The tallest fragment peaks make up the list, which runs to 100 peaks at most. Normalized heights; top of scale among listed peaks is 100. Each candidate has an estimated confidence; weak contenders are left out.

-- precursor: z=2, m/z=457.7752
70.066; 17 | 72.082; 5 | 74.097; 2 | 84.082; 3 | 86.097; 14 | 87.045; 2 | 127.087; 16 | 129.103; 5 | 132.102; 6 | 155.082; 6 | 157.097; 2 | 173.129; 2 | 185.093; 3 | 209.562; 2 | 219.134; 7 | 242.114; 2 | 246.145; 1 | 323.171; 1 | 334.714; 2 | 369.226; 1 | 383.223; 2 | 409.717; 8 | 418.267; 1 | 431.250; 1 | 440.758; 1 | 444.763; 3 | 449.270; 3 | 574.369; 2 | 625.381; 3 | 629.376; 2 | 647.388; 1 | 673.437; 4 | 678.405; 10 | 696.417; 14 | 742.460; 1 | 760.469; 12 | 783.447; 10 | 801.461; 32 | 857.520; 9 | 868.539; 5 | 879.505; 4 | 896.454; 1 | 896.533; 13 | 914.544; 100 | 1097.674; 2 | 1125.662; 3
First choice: GPSVRKASL (almost certain, 99%)
Formula: C39H71N13O12
Monoisotopic mass: 913.5345 Da
Error: +1.5 ppm
Share of listed intensity explained: 73%
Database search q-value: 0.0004
Species: Homo sapiens
Precursor neutral mass: 913.536 Da
Stretches of unproven order: none
Fragment annotation: y1 +L = 132.102, y2 +S = 219.134, y4 +KA = 418.267, y5 +R = 574.369, y6 +V = 673.437, y7 +S = 760.469, y8 +P = 857.520, b2 +GP = 155.082, b3 +S = 242.114, b6 +VRK = 625.381, b7 +A = 696.417, b8 +S = 783.447, y7-H2O = 742.460, b4-H2O = 323.171, b7-H2O = 678.405, b8-H2O++ = 383.223, a2 = 127.087, precursor = 914.544, int. PS-CO = 157.097, int. PS = 185.093, immonium P = 70.066, immonium V = 72.082, immonium K-NH3 = 84.082, immonium L/I = 86.097

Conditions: The sample comes from Homo sapiens. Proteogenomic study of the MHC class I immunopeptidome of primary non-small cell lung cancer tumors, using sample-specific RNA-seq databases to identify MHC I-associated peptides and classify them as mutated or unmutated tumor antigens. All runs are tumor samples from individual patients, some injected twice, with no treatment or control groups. The sample: material: lung tumor tissue; clinical group: non-small cell lung carcinoma; extract: MHC class I immunoprecipitation (W6/32), eluted peptides. No digest: the peptides were measured without adding a protease. Instrument | orbitrap.